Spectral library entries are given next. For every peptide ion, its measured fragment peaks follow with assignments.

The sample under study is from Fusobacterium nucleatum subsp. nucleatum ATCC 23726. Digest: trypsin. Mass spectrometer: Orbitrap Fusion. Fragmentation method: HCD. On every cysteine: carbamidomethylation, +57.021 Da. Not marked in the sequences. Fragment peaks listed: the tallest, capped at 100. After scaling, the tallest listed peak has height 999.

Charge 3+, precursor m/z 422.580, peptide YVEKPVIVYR
119.050 57
120.081 47
129.103 567
130.066 17
130.085 15
136.042 19
136.076 999 immonium Y
139.086 15
143.118 12
147.045 27
147.113 39
158.093 30 y1-NH3
159.092 28
169.135 144 internal-PV-CO
170.062 27
171.113 14
173.412 14
173.441 145
175.120 169 y1
185.165 25 internal-VI-CO
190.125 18
197.129 120 internal-PV
197.164 18
198.130 16
200.142 16
201.124 47 internal-VE-CO
206.092 27
213.163 29 internal-VI
222.125 41
226.119 15
229.120 21 internal-VE
235.146 337 a2
235.198 18
240.136 206 internal-EK-H2O
244.171 13
248.809 11
258.147 34 internal-EK
263.141 61 b2
266.449 11
283.034 16
297.229 13
310.214 63 internal-PVI
313.897 13
321.159 94 y2-NH3
325.227 18 internal-KPV
337.192 15
338.184 156 y2
357.226 14
358.211 17
373.734 60 y6++
379.215 15
409.283 26 internal-PVIV
413.164 15
420.233 31
426.272 30
437.255 304 y3
437.787 23 y7++
438.265 75
439.262 19
454.266 20 internal-VEKP
526.278 13
527.293 20
528.281 14
544.356 13
550.339 283 y4
649.407 108 y5
716.402 33 b6
717.415 18
729.430 16 y6-NH3
730.433 22
746.461 690 y6
874.564 37 y7
1003.567 16
Estimated confidence: 99%